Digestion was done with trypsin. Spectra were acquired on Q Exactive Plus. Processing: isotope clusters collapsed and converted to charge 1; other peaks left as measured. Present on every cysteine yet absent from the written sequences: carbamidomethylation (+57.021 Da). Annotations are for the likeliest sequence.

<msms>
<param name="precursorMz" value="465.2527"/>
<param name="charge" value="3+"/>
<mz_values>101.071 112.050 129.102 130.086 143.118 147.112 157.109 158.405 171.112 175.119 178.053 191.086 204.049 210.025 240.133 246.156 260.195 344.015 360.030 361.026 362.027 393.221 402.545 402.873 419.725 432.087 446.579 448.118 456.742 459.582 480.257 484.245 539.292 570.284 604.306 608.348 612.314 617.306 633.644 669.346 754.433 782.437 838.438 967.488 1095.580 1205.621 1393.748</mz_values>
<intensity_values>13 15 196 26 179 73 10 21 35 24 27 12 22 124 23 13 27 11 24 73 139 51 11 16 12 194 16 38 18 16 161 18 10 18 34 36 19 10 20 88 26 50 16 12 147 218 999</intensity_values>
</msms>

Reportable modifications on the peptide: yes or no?
No modifications to list.

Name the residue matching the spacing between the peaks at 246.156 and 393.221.
Between the peaks lies a gap of 147.065, matching phenylalanine (F), for which the residue mass is 147.068.

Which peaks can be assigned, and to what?
175.119: y1 +R, 246.156: y2 +A, 393.221: y3 +F, 480.257: y4 +S, 608.348: y5 +K, 838.438: y7 +TE, 419.725: y7 2+, 967.488: y8 +E, 484.245: y8 2+, 1095.580: y9 +K, 612.314: y10 2+ +Q, 171.112: b2 +GL, 157.109: y1-H2O, 1205.621: y10-H2O, 539.292: b5-NH3, 143.118: a2, 459.582: precursor-NH3 3+, 1393.748: precursor, 101.071: immonium Q

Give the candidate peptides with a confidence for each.
GLQKETEKSFAR (very high, 99%)